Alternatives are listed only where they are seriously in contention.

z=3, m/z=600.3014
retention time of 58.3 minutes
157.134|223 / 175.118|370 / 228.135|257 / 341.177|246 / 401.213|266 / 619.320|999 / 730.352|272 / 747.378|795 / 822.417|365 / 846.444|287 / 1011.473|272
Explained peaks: y1 = 175.118, internal-VQ = 228.135, y3 = 401.213, y5 = 619.320, y6-NH3 = 730.352, y6 = 747.378, b8 = 822.417, y7 = 846.444
Peptide call: VAAHVQDTMVQAFPER
Probability correct: 90%
Alternatives: nothing close
Mods: none | Formula: C78H123N23O24S | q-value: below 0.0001 | Protein match: 3-hydroxyacyl-CoA dehydrogenase (MLI01_19590, A0A4Y4B9V7) | Measured neutral mass: 1797.882 Da | Residues whose order the peaks leave open: V1-T8, A12-F13, P14-E15

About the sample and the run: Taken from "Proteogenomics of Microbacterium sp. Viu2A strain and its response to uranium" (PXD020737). Source organism: Microbacterium sp. Protease for the digest: trypsin. Instrument | Q Exactive HF.